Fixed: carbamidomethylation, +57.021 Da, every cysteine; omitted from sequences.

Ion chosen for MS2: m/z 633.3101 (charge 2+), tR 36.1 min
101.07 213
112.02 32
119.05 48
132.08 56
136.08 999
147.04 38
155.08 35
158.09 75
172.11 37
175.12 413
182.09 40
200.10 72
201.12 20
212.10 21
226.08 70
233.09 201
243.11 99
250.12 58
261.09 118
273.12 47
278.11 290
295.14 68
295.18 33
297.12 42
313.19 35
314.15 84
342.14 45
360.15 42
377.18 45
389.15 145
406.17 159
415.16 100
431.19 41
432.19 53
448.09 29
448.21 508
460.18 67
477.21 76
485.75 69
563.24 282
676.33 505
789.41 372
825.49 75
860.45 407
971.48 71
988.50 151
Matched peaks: 175.12: y1, 377.18: y3, 448.21: y4, 563.24: y5, 676.33: y6, 789.41: y7, 860.45: y8, 988.50: y9, 278.11: b2, 406.17: b3, 477.21: b4, 158.09: y1-NH3, 273.12: y2-NH3, 360.15: y3-NH3, 431.19: y4-NH3, 971.48: y9-NH3, 485.75: y9-H2O(2+), 261.09: b2-NH3, 389.15: b3-NH3, 460.18: b4-NH3, 250.12: a2, 172.11: internal QA-CO, 200.10: internal QA, 243.11: internal NQ, 313.19: internal QAI, 314.15: internal NQA, 101.07: imm Q, 136.08: imm Y
Assignment: YNQAILDASDR, probability 0.99
Modified residues: none
Elemental formula: C53H84N16O20
Intensity explained: 84%
Bond coverage: 8 of 10
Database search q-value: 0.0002
Measured neutral mass: 1264.606 Da
Residues whose order the peaks leave open: Y1-N2, S9-D10

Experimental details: The specimen is from Synechococcus elongatus PCC 7942 = FACHB-805. Recorded for this sample: strain: PCC 7942; material: isolated thylakoid membranes; genotype: wild type; medium: BG11; treatment: growth light (40 µmol photons m-2 s-1); time: 14 days. Protein digestion was performed with trypsin. The instrument was Q Exactive.